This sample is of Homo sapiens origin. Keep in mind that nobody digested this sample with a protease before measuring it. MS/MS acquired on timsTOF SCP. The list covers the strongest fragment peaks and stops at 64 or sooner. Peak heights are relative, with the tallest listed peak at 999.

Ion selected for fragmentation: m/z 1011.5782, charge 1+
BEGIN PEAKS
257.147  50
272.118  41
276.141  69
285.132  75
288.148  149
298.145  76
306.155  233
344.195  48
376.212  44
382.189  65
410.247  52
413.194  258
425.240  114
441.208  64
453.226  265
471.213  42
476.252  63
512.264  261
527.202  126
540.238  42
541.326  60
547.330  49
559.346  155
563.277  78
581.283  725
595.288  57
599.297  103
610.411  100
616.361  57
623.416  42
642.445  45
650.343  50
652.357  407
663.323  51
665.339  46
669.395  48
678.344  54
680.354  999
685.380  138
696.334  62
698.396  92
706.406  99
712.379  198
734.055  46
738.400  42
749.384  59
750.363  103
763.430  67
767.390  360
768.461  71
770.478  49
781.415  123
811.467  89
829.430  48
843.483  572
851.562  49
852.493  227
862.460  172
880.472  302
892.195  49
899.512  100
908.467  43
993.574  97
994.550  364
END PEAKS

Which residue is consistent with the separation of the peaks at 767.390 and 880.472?
Observed 113.082, residue mass 113.084, matched to leucine or isoleucine (L/I).

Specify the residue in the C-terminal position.
L/I, that is, leucine or isoleucine.

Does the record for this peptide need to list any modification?
No reportable modification.

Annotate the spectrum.
y5 559.346; y6 +F 706.406; y7 +H 843.483; b3 +APH 306.155; b4 +F 453.226; b5 +Q 581.283; b6 +V 680.354; b7 +S 767.390; b8 +L 880.472; y5-H2O 541.326; b5-H2O 563.277; b6-NH3 663.323; b7-H2O 749.384; b7-NH3 750.363; b8-H2O 862.460; a6 652.357; precursor-H2O 993.574; precursor-NH3 994.550; internal HF 285.132; internal PHF 382.189; internal HFQ 413.194; internal HFQV 512.264

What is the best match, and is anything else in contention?
APHFQVSLL
Confidence in the match: near certain, 99%

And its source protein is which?
Mucin-20 (MUC20, Q8N307), residues 696 to 704.

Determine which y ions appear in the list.
y5, y6 and y7.

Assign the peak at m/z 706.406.
The ion y6 gives the peak at m/z 706.406; it corresponds to the last 6 residues (FQVSLL), charge 1+.